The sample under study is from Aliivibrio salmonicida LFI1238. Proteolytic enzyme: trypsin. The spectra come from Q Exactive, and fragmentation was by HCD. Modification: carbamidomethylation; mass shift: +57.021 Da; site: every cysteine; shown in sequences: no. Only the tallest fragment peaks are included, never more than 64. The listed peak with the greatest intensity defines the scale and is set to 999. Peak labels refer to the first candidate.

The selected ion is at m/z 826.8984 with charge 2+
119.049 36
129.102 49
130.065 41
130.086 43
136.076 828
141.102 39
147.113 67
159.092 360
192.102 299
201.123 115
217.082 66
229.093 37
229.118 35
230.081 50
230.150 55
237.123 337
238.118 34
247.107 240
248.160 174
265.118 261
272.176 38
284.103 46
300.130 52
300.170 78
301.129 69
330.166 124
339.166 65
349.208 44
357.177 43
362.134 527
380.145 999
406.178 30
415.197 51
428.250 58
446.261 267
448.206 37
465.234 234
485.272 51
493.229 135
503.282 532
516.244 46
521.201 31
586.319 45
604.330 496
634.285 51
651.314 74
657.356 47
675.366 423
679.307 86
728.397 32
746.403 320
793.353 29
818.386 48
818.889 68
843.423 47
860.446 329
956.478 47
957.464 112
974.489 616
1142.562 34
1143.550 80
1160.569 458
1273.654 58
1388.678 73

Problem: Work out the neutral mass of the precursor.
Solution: Evaluating 2 × (m/z − 1.00728) gives 1651.782 Da.

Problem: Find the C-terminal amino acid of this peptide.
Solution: Lysine, written K.

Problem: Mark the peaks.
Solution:
147.11	y1 +K
248.16	y2 +T
349.21	y3 +T
446.26	y4 +P
503.28	y5 +G
604.33	y6 +T
675.37	y7 +A
746.40	y8 +A
860.45	y9 +N
974.49	y10 +N
1160.57	y11 +W
1273.65	y12 +L
1388.68	y13 +D
265.12	b2 +YT
380.15	b3 +D
493.23	b4 +L
679.31	b5 +W
793.35	b6 +N
129.10	y1-H2O
130.09	y1-NH3
230.15	y2-H2O
428.25	y4-H2O
485.27	y5-H2O
586.32	y6-H2O
657.36	y7-H2O
728.40	y8-H2O
843.42	y9-NH3
956.48	y10-H2O
957.46	y10-NH3
1142.56	y11-H2O
1143.55	y11-NH3
247.11	b2-H2O
362.13	b3-H2O
237.12	a2
465.23	a4
651.31	a5
818.39	prec-NH3++
201.12	int(DL-CO)
217.08	int(TD)
229.09	int(NN)
229.12	int(DL)
272.18	int(LW-CO)
300.13	int(NNA)
300.17	int(LW)
301.13	int(WN)
330.17	int(TDL)
357.18	int(TGPT)
415.20	int(DLW)
516.24	int(TDLW)
136.08	Y immonium
159.09	W immonium
818.89	prec-NH3++ iso1

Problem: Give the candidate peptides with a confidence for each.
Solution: YTDLWNNAATGPTTK
Match probability: 0.99
Alternatives: none

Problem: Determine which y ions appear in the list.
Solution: y1, y2, y3, y4, y5, y6, y7, y8, y9, y10, y11, y12 and y13.